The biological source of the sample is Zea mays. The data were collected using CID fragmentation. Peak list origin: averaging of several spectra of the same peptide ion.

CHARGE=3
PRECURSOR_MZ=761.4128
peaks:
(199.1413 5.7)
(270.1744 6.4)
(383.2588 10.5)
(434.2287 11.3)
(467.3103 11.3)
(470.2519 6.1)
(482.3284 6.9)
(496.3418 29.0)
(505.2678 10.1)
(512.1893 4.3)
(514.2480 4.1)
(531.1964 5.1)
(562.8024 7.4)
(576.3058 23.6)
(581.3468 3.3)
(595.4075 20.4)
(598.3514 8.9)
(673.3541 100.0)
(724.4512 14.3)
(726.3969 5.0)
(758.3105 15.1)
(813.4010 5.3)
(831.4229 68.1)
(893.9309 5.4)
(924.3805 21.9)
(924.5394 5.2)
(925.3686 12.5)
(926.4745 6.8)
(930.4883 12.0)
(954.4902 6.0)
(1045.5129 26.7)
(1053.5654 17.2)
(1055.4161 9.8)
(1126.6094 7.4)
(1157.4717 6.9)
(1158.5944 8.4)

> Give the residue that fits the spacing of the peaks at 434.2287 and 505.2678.
The separation is 71.0391, consistent with alanine (A) at residue mass 71.0371.

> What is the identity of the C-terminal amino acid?
R, that is, arginine.

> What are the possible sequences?
- VVALLVEAEEALDVASPAATSAR [0.99]

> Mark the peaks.
199.1413 b_2, 270.1744 b_3, 383.2588 b_4, 434.2287 y_4, 496.3418 b_5, 505.2678 y_5, 514.2480 y_11-H2O(2+), 576.3058 y_6, 595.4075 b_6, 673.3541 y_7, 724.4512 b_7, 813.4010 y_9-H2O, 831.4229 y_9, 893.9309 y_18(2+), 924.5394 b_9, 930.4883 y_10, 1045.5129 y_11, 1053.5654 b_10, 1158.5944 y_12